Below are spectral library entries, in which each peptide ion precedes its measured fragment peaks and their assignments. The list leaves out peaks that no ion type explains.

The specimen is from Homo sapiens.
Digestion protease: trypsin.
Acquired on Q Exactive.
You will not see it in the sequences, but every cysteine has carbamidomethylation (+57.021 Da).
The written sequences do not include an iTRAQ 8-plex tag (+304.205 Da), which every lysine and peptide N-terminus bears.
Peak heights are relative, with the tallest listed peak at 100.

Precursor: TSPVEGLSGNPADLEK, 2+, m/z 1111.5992
284.124 38 internal PAD
305.209 57 intact tag
406.258 46 b1
451.315 100 y1
475.272 39 b2-H2O
493.291 45 b2
580.356 22 y2
661.411 20 a4
689.415 30 b4
693.444 49 y3
808.464 17 y4
818.456 37 b5
875.480 28 b6
976.555 41 y6
988.554 21 b7
1246.643 30 b10
1529.758 15 b13
P(correct): 0.90

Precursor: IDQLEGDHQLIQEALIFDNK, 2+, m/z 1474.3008
110.071 28 H immonium
305.210 38 intact tag
390.298 21 a1
418.293 65 b1
451.313 48 y1
533.320 100 b2
548.331 9 y2-NH3
565.356 78 y2
661.379 64 b3
680.389 21 y3
727.379 12 b10²⁺
746.470 9 a4
757.434 6 b4-NH3
774.463 22 b4
827.453 56 y4
903.496 39 b5
940.550 8 y5
1075.553 50 b7
1340.670 22 b9
1566.820 8 b11
P(correct): 0.99

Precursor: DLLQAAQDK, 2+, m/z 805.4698
101.071 5 Q immonium
305.209 22 intact tag
420.237 100 b1
451.315 42 y1
505.327 12 a2
533.321 43 b2
566.344 9 y2
618.410 10 a3
646.405 31 b3
676.387 3 y3-H2O
677.373 4 y3-NH3
694.406 4 y3
746.466 4 a4
765.438 7 y4
774.465 28 b4
836.474 6 y5
845.499 16 b5
916.542 10 b6
1044.592 3 b7
1060.588 4 y7-NH3
1159.629 8 b8
P(correct): 0.99

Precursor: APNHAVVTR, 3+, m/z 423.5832
110.072 100 H immonium
112.087 10 R-NH3 immonium
158.092 12 y1-NH3
175.119 45 y1
259.139 9 y2-NH3
323.146 9 internal NHA
348.250 7 a1
354.190 6 b4-NH3²⁺
375.234 8 y3
376.245 34 b1
438.245 5 y8-H2O²⁺
474.304 20 y4
545.340 19 y5
587.340 26 b3
P(correct): 0.99